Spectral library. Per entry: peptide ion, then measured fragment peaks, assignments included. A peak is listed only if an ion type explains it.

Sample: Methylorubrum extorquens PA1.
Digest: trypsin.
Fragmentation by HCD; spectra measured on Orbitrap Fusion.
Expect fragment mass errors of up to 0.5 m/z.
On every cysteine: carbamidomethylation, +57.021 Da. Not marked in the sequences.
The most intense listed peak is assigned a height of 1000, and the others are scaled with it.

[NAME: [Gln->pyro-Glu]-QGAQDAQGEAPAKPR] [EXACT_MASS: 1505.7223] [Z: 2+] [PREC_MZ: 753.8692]
m/z, Relative intensity, assignment
272.20, 745, y2
368.15, 233, b4
466.18, 112, b5-NH3
471.40, 115, y4
483.33, 1000, b5
484.33, 300, b5 isotope
513.05, 531, y10 2+
537.19, 91, b6-NH3
554.37, 439, b6
555.27, 161, b6 isotope
568.46, 761, y5
569.62, 205, y5 isotope
639.54, 311, y6
640.54, 160, y6 isotope
664.40, 87, b7-H2O
682.49, 167, b7
739.43, 133, b8
745.33, 416, prec-H2O 2+
825.63, 587, y8
953.70, 270, y9
1024.75, 93, y10
1139.80, 95, y11
Estimated confidence: high